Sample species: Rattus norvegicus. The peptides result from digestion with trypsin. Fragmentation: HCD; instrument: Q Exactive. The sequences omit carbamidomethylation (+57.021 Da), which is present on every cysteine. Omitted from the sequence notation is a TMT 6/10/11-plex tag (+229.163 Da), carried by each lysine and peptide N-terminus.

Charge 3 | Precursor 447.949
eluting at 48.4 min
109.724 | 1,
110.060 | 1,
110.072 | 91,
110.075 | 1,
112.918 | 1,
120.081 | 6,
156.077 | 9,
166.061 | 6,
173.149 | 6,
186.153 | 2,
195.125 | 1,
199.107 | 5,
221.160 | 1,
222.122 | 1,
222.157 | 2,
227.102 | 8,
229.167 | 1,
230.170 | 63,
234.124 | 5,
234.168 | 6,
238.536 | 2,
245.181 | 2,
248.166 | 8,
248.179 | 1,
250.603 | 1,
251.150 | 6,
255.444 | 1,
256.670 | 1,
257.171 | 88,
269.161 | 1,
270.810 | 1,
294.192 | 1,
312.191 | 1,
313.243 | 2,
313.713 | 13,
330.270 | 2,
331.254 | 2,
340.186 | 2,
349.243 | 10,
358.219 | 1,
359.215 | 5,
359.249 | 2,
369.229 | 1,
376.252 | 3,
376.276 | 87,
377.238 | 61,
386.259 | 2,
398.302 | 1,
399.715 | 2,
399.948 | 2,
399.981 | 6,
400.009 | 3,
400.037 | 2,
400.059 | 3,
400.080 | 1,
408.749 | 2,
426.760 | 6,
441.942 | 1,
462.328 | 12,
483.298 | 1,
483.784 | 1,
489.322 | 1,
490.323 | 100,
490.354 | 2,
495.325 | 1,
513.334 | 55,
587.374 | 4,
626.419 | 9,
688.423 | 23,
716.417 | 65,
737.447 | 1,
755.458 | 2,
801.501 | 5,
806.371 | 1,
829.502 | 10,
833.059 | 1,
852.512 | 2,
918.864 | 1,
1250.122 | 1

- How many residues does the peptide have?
  It contains 7 residues.

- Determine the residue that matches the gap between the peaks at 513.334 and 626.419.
  The two peaks differ by 113.085; this matches leucine or isoleucine (L/I), residue mass 113.084.

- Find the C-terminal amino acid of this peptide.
  K, that is, lysine.

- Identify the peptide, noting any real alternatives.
  FLPELHK 99%

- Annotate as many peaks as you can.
  376.276 -> y1, 513.334 -> y2, 257.171 -> y2++, 626.419 -> y3, 313.713 -> y3++, 755.458 -> y4, 852.512 -> y5, 426.760 -> y5++, 483.298 -> y6++, 377.238 -> b1, 490.323 -> b2, 587.374 -> b3, 716.417 -> b4, 829.502 -> b5, 483.784 -> b6++, 359.249 -> y1-NH3, 495.325 -> y2-H2O, 737.447 -> y4-H2O, 369.229 -> y4-H2O++, 349.243 -> a1, 462.328 -> a2, 688.423 -> a4, 801.501 -> a5, 441.942 -> p-H2O+++, 199.107 -> internal-PE-CO, 227.102 -> internal-PE, 251.150 -> internal-LH, 340.186 -> internal-LPE, 110.072 -> immonium H, 120.081 -> immonium F, 230.170 -> tag ion